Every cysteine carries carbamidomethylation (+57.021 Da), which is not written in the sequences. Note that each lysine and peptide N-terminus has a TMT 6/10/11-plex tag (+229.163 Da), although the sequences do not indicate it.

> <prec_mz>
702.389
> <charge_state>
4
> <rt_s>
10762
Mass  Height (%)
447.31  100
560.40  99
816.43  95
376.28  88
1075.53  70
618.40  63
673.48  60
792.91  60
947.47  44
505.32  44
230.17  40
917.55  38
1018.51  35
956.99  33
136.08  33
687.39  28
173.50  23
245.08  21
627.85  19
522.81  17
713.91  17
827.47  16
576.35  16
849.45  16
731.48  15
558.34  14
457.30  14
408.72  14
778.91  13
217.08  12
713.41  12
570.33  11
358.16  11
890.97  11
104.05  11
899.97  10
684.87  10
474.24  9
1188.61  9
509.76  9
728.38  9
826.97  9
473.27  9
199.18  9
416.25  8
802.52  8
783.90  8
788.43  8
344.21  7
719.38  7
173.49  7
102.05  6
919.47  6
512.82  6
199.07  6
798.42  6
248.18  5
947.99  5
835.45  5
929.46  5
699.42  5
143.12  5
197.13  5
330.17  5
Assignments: y1+ +K (376.28); y2+ +E (505.32); y3+ +L (618.40); y4+ +I (731.48); b1+ +W (416.25); b2+ +G (473.27); b5++ +PPK (512.82); b7++ +DD (627.85); b9++ +GG (684.87); b10++ +S (728.38); b11++ +E (792.91); b12++ +I (849.45); b13++ +T (899.97); b14++ +N (956.99); b10-H2O++ (719.38); b11-H2O++ (783.90); b13-H2O++ (890.97); b14-H2O++ (947.99); int. SEI (330.17); imm. E (102.05); imm. Y (136.08); tag ion (230.17)
Likeliest peptide: WGPPKDDGGSEITNYILEK
Conf.: confident
Formula: C119[13C]12H203N26[15N]3O38
Theoretical neutral mass: 2805.5157 Da
Share of listed intensity explained: 36%
Bonds covered: 14 of 18
Neutral mass: 2805.527 Da

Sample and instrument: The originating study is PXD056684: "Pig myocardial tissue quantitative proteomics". The origin of the sample is Sus scrofa domesticus. The protease used was trypsin. Fragmentation: HCD; instrument: Orbitrap Fusion.